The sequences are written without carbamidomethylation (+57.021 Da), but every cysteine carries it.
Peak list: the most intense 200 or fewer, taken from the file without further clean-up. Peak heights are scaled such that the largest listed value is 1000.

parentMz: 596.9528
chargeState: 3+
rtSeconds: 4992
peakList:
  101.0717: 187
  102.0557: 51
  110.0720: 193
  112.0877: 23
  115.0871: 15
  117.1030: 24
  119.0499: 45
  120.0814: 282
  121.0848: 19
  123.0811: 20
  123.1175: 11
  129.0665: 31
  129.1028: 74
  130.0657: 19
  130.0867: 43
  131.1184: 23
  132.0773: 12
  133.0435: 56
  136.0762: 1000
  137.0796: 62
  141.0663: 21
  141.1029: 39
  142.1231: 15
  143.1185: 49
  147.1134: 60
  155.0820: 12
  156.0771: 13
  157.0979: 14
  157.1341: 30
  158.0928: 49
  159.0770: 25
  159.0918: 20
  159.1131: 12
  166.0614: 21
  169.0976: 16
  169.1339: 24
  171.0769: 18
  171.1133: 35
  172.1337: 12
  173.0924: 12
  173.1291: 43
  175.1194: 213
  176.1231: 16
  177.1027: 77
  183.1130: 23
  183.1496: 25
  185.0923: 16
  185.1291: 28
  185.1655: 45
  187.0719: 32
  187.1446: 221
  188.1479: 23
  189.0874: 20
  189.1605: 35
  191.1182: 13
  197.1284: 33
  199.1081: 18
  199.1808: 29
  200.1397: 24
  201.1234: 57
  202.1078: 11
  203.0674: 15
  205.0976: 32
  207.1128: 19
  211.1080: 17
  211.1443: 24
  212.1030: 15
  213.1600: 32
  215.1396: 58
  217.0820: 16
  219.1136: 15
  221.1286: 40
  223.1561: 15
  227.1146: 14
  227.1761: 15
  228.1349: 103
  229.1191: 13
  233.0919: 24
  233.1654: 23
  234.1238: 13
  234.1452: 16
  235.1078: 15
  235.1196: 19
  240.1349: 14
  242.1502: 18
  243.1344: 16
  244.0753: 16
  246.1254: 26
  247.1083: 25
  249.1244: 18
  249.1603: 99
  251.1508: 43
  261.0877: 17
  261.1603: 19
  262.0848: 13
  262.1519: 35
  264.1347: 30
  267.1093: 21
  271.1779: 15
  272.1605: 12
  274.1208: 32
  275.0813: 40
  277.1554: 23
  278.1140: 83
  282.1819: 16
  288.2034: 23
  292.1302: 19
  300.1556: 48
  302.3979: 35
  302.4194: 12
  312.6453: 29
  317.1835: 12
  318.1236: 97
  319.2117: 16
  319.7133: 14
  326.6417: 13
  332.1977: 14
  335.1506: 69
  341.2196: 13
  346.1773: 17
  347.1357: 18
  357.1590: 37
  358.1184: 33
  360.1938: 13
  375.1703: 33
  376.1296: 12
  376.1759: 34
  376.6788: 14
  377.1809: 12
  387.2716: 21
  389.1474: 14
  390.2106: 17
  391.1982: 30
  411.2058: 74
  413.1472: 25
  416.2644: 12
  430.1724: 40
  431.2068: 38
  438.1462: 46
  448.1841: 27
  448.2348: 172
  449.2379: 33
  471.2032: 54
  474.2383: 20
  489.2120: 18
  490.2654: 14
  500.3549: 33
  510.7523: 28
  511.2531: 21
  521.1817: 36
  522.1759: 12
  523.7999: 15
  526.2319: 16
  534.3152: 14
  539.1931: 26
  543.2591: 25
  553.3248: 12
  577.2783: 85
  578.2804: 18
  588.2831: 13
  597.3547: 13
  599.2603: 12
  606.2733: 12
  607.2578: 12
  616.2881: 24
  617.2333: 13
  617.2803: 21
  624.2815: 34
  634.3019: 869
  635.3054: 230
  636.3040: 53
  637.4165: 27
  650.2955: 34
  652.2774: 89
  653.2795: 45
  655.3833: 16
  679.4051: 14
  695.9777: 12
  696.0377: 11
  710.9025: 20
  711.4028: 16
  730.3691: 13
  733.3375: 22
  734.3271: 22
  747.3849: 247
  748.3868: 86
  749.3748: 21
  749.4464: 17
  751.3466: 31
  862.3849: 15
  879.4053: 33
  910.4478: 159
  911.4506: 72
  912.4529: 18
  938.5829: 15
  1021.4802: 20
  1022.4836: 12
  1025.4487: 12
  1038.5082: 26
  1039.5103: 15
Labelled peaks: 175.1194: y1 +R; 335.1506: y2 +C; 448.2348: y3 +L; 577.2783: y4 +E; 634.3019: y5 +G; 747.3849: y6 +I; 910.4478: y7 +Y; 1038.5082: y8 +Q; 278.1140: b2 +YN; 438.1462: b3 +C; 539.1931: b4 +T; 652.2774: b5 +I; 751.3466: b6 +V; 879.4053: b7 +Q; 158.0928: y1-NH3; 318.1236: y2-NH3; 431.2068: y3-NH3; 616.2881: y5-H2O; 1021.4802: y8-NH3; 510.7523: y8-H2O^2+; 261.0877: b2-NH3; 521.1817: b4-H2O; 733.3375: b6-H2O; 734.3271: b6-NH3; 862.3849: b7-NH3; 1025.4487: b8-NH3; 624.2815: a5; 143.1185: int(IG-CO); 159.0770: int(GE-CO); 171.1133: int(IG); 185.1655: int(IV-CO); 187.0719: int(GE); 187.1446: int(TI-CO); 197.1284: int(TI-H2O); 200.1397: int(VQ-CO); 213.1600: int(IV); 215.1396: int(TI); 228.1349: int(VQ); 243.1344: int(EL); 244.0753: int(CT-H2O); 246.1254: int(LC-CO); 249.1603: int(YI-CO); 262.0848: int(CT); 264.1347: int(QY-CO); 274.1208: int(LC); 275.0813: int(NC); 277.1554: int(YI); 292.1302: int(QY); 300.1556: int(IGE); 341.2196: int(IVQ); 357.1590: int(CTI-H2O); 358.1184: int(NCT-H2O); 375.1703: int(CTI); 376.1296: int(NCT); 391.1982: int(VQY); 474.2383: int(CTIV); 489.2120: int(NCTI); 101.0717: Q immonium; 102.0557: E immonium; 112.0877: R-NH3 immonium; 133.0435: C(cam) immonium; 136.0762: Y immonium; 137.0796: Y immonium 13C; 176.1231: y1 13C; 188.1479: int(TI-CO) 13C; 449.2379: y3 13C; 511.2531: y8-H2O^2+ 13C; 578.2804: y4 13C; 635.3054: y5 13C; 636.3040: y5 13C2; 653.2795: b5 13C; 748.3868: y6 13C; 911.4506: y7 13C; 912.4529: y7 13C2; 1022.4836: y8-NH3 13C; 1039.5103: y8 13C
Peptide candidates:
1. YNCTIVQYIGELCR [almost certain, 99%]
Precursor mass error: +1.7 ppm | Share of listed intensity explained: 65% | Bonds covered: 12 of 13 | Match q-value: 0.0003 | Protein match: Long-chain fatty acid transport protein 4 (SLC27A4, Q6P1M0) | Residues: 326-339 | Neutral mass: 1787.837 Da | Order taken from the database: Y1-N2

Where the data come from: The biological source of the sample is Homo sapiens. Sample details: strain: U2OS; material: cells; treatment: MG132 (proteasome inhibitor); dose: 10 µM; time: 4 h; medium: DMEM with 10% fetal bovine serum; extract: diGly (K-ε-GG) antibody enrichment; fraction: pool P2. Proteolysis: trypsin. Instrument = Q Exactive; fragmentation = HCD.